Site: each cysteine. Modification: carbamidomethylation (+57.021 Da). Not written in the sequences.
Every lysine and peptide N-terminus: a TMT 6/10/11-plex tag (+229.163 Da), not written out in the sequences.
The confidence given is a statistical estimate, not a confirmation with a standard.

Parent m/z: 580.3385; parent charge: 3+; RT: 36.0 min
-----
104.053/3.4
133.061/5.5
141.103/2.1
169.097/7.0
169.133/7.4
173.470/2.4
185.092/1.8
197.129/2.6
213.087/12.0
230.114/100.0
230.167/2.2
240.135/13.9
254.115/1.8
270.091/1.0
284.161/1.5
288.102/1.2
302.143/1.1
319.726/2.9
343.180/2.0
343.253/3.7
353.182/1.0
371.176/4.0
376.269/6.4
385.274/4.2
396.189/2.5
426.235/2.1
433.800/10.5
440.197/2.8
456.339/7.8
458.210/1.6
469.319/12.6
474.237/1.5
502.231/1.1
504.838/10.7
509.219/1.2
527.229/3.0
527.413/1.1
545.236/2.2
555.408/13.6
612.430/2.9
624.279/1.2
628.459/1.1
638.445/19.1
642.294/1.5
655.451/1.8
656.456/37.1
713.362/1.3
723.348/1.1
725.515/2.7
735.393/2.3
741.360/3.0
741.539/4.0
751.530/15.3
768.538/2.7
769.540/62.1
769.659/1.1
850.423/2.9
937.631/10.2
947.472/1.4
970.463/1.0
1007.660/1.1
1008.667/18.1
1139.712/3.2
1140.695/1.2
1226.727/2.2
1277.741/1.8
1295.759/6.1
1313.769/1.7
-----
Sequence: LLVTLPAAMSSPVPN - very strong
Elemental formula: C76[13C]4H136N17[15N]O22S
Monoisotopic mass: 1737.9902 Da
Mass error: +2.0 ppm
Explained intensity: 77%
Precursor neutral mass: 1737.994 Da
Residues whose order the peaks leave open: P6-A7, P12-V13
Explained peaks: [(104.053, "imm(M)"), (133.061, "y1"), (141.103, "int. PA-28"), (169.097, "int. PA"), (169.133, "int. PV-28"), (185.092, "int. SP"), (197.129, "int. PV"), (213.087, "y2-17"), (230.114, "y2"), (240.135, "int. PAA"), (284.161, "int. SPV"), (343.253, "b1"), (371.176, "int. PAAM"), (426.235, "y4"), (456.339, "b2"), (458.210, "int. PAAMS"), (527.413, "a3"), (545.236, "int. PAAMSS"), (555.408, "b3"), (628.459, "a4"), (638.445, "b4-18"), (656.456, "b4"), (751.530, "b5-18"), (769.540, "b5"), (937.631, "b7"), (970.463, "y10"), (1008.667, "b8"), (1139.712, "b9"), (1295.759, "b11-18"), (1313.769, "b11")]

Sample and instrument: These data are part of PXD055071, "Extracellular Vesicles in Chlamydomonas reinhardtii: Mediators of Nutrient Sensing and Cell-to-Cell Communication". The sample was obtained from Chlamydomonas reinhardtii. The study examines extracellular vesicles released by the green microalga Chlamydomonas reinhardtii at different growth stages and under nitrogen depletion. EV proteomes were compared across logarithmic growth, nitrogen depletion and plateau (stationary) stage cultures, each in triplicate. Recorded for this sample: material: extracellular vesicles from culture medium. The peptides come from proteins digested with trypsin. MS instrument: Orbitrap Fusion | fragmentation: HCD.